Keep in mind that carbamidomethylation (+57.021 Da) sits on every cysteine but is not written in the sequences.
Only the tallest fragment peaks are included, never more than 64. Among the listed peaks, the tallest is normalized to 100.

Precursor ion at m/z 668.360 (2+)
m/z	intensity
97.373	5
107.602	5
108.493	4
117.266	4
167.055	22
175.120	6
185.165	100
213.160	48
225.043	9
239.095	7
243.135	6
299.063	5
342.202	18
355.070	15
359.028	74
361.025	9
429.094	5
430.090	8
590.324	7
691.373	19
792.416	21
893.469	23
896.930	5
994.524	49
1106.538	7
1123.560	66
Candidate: VIETTTTNTVTR [secure, 99%]
Formula: C55H98N16O22
Explained intensity: 68%
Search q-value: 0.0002
Protein's organism: Caenorhabditis elegans
Precursor neutral mass: 1334.705 Da
Labelled peaks: y1 +R 175.120 | y5 590.324 | y6 +T 691.373 | y7 +T 792.416 | y8 +T 893.469 | y9 +T 994.524 | y10 +E 1123.560 | b2 +VI 213.160 | b3 +E 342.202 | y10-NH3 1106.538 | a2 185.165 | IE internal 243.135

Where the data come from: Organism(s): Caenorhabditis elegans. Sample details: material: whole animals, neuronal proteins labelled by TurboID; genotype: pkc-1(nj3) loss of function; pan-neuronal TurboID; time: young adult; extract: streptavidin-enriched proteins, total peptides. Proteolysis: trypsin. Acquisition: HCD on Q Exactive HF.